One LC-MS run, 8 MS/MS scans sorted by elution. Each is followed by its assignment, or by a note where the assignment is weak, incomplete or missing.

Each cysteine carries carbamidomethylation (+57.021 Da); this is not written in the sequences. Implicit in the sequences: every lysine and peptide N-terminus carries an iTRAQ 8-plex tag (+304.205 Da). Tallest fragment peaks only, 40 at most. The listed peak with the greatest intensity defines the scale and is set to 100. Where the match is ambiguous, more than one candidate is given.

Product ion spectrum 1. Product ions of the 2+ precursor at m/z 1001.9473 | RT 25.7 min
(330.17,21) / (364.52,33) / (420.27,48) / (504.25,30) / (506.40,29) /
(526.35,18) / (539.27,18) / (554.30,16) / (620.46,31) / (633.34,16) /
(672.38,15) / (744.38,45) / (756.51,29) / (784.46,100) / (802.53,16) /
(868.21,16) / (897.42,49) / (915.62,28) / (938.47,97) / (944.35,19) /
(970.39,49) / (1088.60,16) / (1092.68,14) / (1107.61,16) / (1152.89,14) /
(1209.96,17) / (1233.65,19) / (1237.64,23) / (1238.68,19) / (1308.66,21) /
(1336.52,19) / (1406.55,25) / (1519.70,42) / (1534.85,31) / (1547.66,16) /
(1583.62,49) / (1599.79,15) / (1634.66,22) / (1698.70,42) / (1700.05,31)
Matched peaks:
  1583.62 y14+
  420.27 b1+
  620.46 b3+
  1237.64 b9+
  1336.52 b10+
  1308.66 a10+
  1238.68 b9+ iso1
Shortlist: {"DISSSGPCEVM[+15.9949]DTER": "90%"}

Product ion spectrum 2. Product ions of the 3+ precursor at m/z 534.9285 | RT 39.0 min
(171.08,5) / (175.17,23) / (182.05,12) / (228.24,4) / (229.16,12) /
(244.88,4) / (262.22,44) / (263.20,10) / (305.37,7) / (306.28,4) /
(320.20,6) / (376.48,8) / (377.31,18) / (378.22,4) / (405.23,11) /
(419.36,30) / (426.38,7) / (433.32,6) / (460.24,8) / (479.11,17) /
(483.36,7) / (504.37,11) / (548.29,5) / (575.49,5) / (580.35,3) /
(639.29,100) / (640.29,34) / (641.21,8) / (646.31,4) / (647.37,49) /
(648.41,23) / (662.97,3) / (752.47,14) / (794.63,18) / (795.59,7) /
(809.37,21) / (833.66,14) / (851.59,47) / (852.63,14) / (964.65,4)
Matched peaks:
  175.17 y1+
  262.22 y2+
  377.31 y3+
  639.29 y5+
  320.20 y5++
  752.47 y6+
  809.37 y7+
  405.23 y7++
  479.11 y8++
  419.36 b1+
  647.37 b3+
  794.63 b4+
  851.59 b5+
  426.38 b5++
  964.65 b6+
  504.37 a2+
  378.22 y3+ iso1
  640.29 y5+ iso1
  648.41 b3+ iso1
  795.59 b4+ iso1
  852.63 b5+ iso1
Shortlist: {"NLDFGIDM[+15.9949]DSR": "99%"}

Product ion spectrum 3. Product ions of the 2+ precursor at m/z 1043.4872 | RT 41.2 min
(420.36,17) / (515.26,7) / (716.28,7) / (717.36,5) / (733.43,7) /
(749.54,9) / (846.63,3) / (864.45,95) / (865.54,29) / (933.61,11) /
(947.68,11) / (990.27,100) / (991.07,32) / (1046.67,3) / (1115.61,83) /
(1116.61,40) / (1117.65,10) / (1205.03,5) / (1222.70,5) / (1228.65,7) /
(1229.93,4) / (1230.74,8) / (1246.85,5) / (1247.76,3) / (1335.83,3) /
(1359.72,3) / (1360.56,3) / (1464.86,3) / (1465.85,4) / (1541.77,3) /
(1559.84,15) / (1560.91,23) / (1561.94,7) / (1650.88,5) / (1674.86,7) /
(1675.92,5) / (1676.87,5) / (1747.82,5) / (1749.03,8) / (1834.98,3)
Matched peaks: no assignments
Shortlist: none found

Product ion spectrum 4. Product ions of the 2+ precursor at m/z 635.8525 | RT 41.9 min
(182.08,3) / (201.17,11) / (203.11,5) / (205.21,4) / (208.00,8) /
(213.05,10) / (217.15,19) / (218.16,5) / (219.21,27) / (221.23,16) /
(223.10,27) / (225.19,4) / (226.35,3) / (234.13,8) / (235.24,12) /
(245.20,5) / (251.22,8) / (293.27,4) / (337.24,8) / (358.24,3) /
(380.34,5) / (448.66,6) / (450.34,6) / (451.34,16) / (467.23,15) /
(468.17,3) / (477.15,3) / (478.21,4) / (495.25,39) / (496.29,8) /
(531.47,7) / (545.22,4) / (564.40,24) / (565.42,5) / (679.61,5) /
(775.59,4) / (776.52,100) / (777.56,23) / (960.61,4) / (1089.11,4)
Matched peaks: no assignments
Shortlist: unidentified

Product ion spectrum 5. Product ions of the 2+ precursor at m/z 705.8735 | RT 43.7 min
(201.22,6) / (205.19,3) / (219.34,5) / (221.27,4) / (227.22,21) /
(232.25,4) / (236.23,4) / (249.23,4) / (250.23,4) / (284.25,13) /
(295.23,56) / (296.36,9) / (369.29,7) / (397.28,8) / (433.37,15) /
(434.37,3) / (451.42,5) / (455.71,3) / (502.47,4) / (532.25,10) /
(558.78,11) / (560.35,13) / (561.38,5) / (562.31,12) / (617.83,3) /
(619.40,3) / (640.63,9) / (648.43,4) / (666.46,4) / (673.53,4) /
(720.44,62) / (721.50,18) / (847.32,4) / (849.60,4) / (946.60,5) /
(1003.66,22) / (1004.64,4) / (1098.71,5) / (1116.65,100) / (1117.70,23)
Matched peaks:
  295.23 y2+
  849.60 y8+
  433.37 b1+
  562.31 b2+
  619.40 b3+
  720.44 b4+
  946.60 b6+
  1003.66 b7+
  1116.65 b8+
  673.53 y6-H2O+
  1098.71 b8-H2O+
  434.37 b1+ iso1
  721.50 b4+ iso1
  1004.64 b7+ iso1
  1117.70 b8+ iso1
Shortlist: {"QEGTPEGLYL": "99%"}

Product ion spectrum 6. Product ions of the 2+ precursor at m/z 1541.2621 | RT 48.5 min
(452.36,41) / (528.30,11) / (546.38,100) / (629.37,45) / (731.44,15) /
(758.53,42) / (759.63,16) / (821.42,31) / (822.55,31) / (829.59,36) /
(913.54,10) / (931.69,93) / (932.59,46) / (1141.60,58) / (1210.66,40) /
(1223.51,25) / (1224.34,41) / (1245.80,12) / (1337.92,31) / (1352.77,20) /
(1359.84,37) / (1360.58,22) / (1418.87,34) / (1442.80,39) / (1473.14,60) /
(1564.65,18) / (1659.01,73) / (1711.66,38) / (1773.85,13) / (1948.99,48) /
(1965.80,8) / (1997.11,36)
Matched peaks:
  731.44 y6+
  931.69 y8+
  1245.80 y11+
  1359.84 y12+
  1473.14 y13+
  546.38 b2+
  1223.51 b8+
  1352.77 b9+
  913.54 y8-H2O+
  528.30 b2-H2O+
  932.59 y8+ iso1
Shortlist: {"LQM[+15.9949]EAGLCEEQLNQADSLLQSDIR": "90%"}

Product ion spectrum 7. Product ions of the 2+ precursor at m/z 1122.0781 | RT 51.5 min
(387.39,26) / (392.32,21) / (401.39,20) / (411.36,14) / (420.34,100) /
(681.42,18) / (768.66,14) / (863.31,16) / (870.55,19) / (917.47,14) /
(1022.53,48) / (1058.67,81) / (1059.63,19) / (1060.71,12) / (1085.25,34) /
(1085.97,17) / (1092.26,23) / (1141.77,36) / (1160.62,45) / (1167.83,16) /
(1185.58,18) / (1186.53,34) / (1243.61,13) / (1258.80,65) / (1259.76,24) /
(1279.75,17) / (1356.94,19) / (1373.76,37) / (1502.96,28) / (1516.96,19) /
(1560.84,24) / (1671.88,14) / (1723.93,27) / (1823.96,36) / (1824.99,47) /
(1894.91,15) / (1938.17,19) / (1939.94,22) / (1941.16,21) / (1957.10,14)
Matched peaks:
  387.39 y3+
  1058.67 y9+
  1258.80 y11+
  1373.76 y12+
  1502.96 y13+
  1823.96 y16+
  420.34 b1+
  870.55 b5+
  1185.58 b8+
  1938.17 b15-H2O+
  392.32 a1+
  1059.63 y9+ iso1
  1259.76 y11+ iso1
  1824.99 y16+ iso1
Shortlist: {"DYTGEDVTPENFLAVLR": "90%"}

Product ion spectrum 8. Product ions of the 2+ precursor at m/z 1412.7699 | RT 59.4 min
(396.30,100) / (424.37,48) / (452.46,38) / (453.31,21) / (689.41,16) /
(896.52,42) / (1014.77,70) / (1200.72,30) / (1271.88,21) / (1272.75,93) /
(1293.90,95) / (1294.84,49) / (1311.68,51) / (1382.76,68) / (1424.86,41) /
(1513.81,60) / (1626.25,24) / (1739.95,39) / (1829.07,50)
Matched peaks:
  689.41 y6+
  1014.77 y9+
  1200.72 y11+
  1271.88 y12+
  1513.81 y14+
  1829.07 y17+
  452.46 b1+
  1311.68 b10+
  1424.86 b11+
  1739.95 b14+
  1293.90 b10-H2O+
  424.37 a1+
  1294.84 b10-H2O+ iso1
Shortlist: {"FLGGTTDTTILEADAVLLGLQESR": "90%"}

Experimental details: The biological material was derived from Rattus rattus. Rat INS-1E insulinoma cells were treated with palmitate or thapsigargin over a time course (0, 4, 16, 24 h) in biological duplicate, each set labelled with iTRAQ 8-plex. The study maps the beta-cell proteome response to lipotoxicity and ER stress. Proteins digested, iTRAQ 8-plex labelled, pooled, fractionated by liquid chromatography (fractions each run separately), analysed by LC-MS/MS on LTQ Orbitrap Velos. Recorded for this sample: material: INS-1E insulinoma cells; strain: INS-1E. The sample was digested using trypsin. Setup: LTQ Orbitrap Velos, CID. Low-resolution MS/MS; allow 0.5 m/z on fragment masses.